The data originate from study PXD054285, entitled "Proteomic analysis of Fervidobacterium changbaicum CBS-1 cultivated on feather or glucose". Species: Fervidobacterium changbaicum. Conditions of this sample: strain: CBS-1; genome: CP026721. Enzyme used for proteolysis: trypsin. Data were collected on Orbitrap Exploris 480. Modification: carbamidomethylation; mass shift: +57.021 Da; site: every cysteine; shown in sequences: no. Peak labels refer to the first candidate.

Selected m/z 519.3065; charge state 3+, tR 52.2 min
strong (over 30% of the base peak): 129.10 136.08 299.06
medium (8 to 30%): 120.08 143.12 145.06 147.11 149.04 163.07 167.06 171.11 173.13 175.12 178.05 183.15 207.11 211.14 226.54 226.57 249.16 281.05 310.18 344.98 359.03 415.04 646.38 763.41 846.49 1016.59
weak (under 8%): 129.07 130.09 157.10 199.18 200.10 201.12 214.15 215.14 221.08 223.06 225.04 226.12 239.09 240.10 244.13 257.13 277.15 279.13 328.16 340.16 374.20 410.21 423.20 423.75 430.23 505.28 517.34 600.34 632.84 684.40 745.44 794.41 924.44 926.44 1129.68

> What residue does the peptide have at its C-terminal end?
Lysine, i.e. K.

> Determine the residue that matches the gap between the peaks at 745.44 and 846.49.
Measured gap 101.05 versus residue mass 101.05: a match to threonine (T).

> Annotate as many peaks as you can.
147.11 = y1 +K, 517.34 = y4 +ELK, 646.38 = y5 +E, 745.44 = y6 +V, 846.49 = y7 +T, 423.75 = y7²⁺, 1016.59 = y9 +GI, 1129.68 = y10 +I, 171.11 = b2 +VA, 129.10 = y1-H2O, 130.09 = y1-NH3, 684.40 = y12-H2O²⁺, 143.12 = a2

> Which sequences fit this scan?
VAQQIGITVEELKK - very strong, 99%

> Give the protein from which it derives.
Pyruvate, phosphate dikinase (CBS1_01605, A0ABX5QQD2), residues 643 to 656.

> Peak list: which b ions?
b2.

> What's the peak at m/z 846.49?
m/z 846.49 represents y7, namely the last 7 residues (TVEELKK), charge 1+.

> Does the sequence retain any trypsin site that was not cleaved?
1 (after K13).